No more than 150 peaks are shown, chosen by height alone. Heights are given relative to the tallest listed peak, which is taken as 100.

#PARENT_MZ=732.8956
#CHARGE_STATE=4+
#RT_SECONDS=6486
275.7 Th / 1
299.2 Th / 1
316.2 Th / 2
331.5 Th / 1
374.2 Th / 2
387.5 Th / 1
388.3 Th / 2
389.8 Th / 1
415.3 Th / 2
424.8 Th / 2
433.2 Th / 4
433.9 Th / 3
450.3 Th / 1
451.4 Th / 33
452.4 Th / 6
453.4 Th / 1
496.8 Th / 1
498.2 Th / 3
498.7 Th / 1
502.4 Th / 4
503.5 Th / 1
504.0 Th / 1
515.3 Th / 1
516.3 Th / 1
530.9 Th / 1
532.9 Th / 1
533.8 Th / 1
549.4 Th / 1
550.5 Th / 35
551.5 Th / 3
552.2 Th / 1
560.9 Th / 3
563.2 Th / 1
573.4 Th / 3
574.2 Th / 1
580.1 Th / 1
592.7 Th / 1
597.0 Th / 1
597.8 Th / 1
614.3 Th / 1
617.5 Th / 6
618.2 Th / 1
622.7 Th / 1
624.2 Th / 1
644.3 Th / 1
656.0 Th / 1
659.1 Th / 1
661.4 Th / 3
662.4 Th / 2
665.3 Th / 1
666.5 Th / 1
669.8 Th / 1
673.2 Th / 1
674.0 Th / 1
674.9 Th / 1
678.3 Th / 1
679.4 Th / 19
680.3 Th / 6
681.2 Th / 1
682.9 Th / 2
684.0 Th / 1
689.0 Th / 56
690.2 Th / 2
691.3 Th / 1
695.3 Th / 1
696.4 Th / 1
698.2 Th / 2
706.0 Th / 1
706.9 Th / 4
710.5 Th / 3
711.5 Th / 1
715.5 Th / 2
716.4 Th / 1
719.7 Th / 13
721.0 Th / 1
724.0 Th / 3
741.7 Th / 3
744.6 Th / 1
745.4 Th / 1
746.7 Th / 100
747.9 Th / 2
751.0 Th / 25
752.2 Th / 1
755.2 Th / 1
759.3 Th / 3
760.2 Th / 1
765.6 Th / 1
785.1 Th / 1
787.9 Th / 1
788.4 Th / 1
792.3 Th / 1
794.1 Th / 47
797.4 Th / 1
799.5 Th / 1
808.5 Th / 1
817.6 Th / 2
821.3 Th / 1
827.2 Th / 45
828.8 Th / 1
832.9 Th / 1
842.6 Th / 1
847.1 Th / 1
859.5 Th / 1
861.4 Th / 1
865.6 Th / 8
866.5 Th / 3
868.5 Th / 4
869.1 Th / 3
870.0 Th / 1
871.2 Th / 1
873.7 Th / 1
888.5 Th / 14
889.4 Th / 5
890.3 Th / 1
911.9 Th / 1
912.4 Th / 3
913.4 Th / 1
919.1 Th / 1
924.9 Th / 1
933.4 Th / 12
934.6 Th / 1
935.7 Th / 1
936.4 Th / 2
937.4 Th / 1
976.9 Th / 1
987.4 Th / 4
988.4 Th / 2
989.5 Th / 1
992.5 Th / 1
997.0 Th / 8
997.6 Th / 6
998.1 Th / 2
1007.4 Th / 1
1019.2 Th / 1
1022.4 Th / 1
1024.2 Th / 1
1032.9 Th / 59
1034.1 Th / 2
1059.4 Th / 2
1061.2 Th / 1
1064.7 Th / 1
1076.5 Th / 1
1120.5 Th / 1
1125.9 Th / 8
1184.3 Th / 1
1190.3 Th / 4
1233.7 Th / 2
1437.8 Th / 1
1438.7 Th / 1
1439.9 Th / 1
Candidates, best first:
1. [+304.2071]-EEYADFK[+304.2071]PFEQAWEVK[+304.2071] - very strong
PTMs: a TMTpro tag on the N-terminus, a TMTpro tag on K7 and a TMTpro tag on K16
Precursor error: +0.2 ppm
Bond coverage: 10 of 15
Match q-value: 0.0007
Protein: Reticulon-4 (Rtn4, Q99P72)
Organism: Mus musculus
Order not shown by the fragments: E1-D5, P8-F9
Peak annotations:
y1: 451.4
y1 isotope: 452.4
y2: 550.5
y2 isotope: 551.5
y3: 679.4
y3 isotope: 680.3
y9-18^2+: 710.5
y9^2+: 719.7
b7^2+: 746.7
y4: 865.6
y4 isotope: 866.5
b9^2+: 868.5
b5: 912.4
b5 isotope: 913.4
b10^2+: 933.4
y5: 936.4
y5 isotope: 937.4
b11^2+: 997.0
b12^2+: 1032.9
b6: 1059.4
b13^2+: 1125.9
b14^2+: 1190.3

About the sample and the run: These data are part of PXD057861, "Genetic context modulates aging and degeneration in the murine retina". The sample material stems from Mus musculus. The sample: material: retina; mixed conditions: nine mouse strains at 4, 12 and 18 months, both sexes, plus pooled carrier channel. Proteolysis: trypsin. MS2 spectra: CID, acquired on Orbitrap Eclipse. MS2 resolution: low (0.5 m/z tolerance).